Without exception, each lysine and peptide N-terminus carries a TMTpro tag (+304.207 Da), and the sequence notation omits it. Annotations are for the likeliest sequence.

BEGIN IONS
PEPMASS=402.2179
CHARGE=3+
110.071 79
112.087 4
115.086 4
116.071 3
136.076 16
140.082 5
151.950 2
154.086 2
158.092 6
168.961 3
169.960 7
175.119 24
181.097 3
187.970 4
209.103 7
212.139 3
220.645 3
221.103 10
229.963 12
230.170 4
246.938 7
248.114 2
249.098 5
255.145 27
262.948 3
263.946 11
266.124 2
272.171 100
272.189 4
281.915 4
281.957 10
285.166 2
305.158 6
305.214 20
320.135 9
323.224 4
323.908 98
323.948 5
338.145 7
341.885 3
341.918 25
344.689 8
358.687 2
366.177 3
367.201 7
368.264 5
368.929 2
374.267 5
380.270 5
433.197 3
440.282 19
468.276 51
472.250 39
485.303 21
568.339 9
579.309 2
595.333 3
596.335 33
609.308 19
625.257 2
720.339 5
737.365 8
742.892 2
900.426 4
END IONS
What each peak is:
m/z 175.12: y1 +R
m/z 272.17: y2 +P
m/z 472.25: y4 +AE
m/z 609.31: y5 +H
m/z 305.16: y5^2
m/z 737.37: y6 +Q
m/z 468.28: b1 +Y
m/z 596.34: b2 +Q
m/z 367.20: b3^2 +H
m/z 158.09: y1-17
m/z 255.15: y2-17
m/z 720.34: y6-17
m/z 579.31: b2-17
m/z 358.69: b3-17^2
m/z 440.28: a1
m/z 568.34: a2
m/z 209.10: HA internal
m/z 266.12: QH internal
m/z 320.14: HAE-18 internal
m/z 338.15: HAE internal
m/z 110.07: H immonium
m/z 112.09: R-17 immonium
m/z 136.08: Y immonium
m/z 305.21: cleaved tag
Putative peptide: YQHAEPR [98%]
PTMs: only the fixed ones; Theoretical neutral mass: 1203.6321 Da; Bonds covered: 5 of 6; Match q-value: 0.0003; Measured neutral mass: 1203.632 Da; Stretches of unproven order: A4-E5

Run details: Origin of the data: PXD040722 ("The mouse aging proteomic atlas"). Organism(s): Mus musculus. Sample details: strain: C57BL/6J; genotype: wild type; mixed in run: ages 6, 15, 24 and 30 months. The proteins were cleaved with trypsin. The mass spectrometer used for acquisition was Orbitrap Fusion Lumos.